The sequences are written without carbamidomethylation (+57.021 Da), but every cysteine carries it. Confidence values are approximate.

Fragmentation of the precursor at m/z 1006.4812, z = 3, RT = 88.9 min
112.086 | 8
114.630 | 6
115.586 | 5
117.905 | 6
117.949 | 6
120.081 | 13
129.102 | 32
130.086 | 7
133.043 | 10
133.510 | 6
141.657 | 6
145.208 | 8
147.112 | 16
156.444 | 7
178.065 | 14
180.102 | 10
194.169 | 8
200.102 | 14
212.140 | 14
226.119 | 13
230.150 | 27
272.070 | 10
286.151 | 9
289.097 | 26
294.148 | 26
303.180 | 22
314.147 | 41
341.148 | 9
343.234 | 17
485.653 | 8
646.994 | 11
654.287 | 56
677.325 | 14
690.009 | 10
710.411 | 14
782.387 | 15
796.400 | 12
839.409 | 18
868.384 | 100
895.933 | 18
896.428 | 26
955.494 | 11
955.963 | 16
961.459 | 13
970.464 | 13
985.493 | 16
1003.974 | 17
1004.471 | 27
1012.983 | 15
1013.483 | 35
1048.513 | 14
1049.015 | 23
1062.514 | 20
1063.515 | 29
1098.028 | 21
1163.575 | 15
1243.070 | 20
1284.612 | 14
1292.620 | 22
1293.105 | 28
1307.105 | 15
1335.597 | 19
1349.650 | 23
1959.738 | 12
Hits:
1) [+27.9949]-ERPQDVDQREAPLNNFSVAQCQLM[+15.9949]K (long shot)
Peak annotations:
147.11  y1
294.15  y2
314.15  b2
654.29  b5
868.38  b7
895.93  b15(2+)
1012.98  b17(2+)
1062.51  b18(2+)
1098.03  b19(2+)
129.10  y1-H2O
130.09  y1-NH3
230.15  y2-CH4SO
343.23  y3-CH4SO
1335.60  b11-NH3
1003.97  b17-H2O(2+)
1004.47  b17-NH3(2+)
286.15  a2
341.15  PQD internal
112.09  R-NH3 immonium
120.08  F immonium
133.04  C(cam) immonium
896.43  b15(2+)+i
1013.48  b17(2+)+i

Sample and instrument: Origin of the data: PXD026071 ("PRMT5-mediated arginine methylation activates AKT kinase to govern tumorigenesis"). The sample was taken from Homo sapiens. The study asks whether arginine methylation directly regulates AKT kinase activity and identifies PRMT5-mediated symmetric dimethylation of AKT1 at R391. For mass spectrometry, HA-AKT1 was expressed in HEK293T cells, immunoprecipitated, gel-purified and digested to map the methylation site. Conditions of this sample: strain: HEK293T; material: cells; genotype: HA-AKT1 overexpression; time: 48 h post transfection; extract: HA immunoprecipitation, AKT1 gel band. The peptides come from proteins digested with trypsin. The instrument in this experiment was Orbitrap Fusion Lumos; ions were fragmented by HCD.